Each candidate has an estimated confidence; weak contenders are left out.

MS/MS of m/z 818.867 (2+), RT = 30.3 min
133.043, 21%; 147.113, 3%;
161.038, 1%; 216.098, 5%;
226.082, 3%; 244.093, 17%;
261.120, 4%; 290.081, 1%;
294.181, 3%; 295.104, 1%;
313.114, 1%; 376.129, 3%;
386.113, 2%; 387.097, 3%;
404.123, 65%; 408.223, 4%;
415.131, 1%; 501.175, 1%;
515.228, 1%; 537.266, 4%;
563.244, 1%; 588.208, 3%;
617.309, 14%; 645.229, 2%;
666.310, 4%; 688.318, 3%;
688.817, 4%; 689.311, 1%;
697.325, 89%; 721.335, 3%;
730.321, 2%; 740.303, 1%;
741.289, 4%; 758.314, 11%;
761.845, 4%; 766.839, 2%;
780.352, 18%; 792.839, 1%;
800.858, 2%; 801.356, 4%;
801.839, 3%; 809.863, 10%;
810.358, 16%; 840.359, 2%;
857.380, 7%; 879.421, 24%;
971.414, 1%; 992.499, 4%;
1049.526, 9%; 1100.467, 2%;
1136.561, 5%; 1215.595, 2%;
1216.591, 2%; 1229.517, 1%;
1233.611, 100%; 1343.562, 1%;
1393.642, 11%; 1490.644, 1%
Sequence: NEC[+57.0215]PSGIVNEENFK
Confidence: high, 99%
Modified residues: carbamidomethylation on C3; Molecular formula: C68H105N19O26S; Intensity explained: 94%; Measured neutral mass: 1635.719 Da; Order not shown by the fragments: none
Assigned peaks: y1 +K at 147.113, y2 +F at 294.181, y3 +N at 408.223, y4 +E at 537.266, y5 +E at 666.310, y6 +N at 780.352, y7 +V at 879.421, y8 +I at 992.499, y9 +G at 1049.526, y10 +S at 1136.561, y11 +P at 1233.611, y11++ at 617.309, y12 +C[+57.0215] at 1393.642, y12++ at 697.325, y13++ +E at 761.845, b2 +NE at 244.093, b3 +C[+57.0215] at 404.123, b4 +P at 501.175, b5 +S at 588.208, b6 +G at 645.229, b7 +I at 758.314, b8 +V at 857.380, b10 +NE at 1100.467, b11 +E at 1229.517, b12 +N at 1343.562, y11-H2O at 1215.595, y11-NH3 at 1216.591, y12-H2O++ at 688.318, y12-NH3++ at 688.817, b2-H2O at 226.082, b3-H2O at 386.113, b3-NH3 at 387.097, b7-H2O at 740.303, b7-NH3 at 741.289, b8-NH3 at 840.359, a2 at 216.098, a3 at 376.129, a7 at 730.321, precursor-H2O++ at 809.863, precursor-NH3++ at 810.358, internal-EC[+57.0215] at 290.081, C(cam) immonium at 133.043

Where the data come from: Conditions of this sample: run type: standard. The experiment used HCD for fragmentation. No biological sample was used; the peptides were synthesised.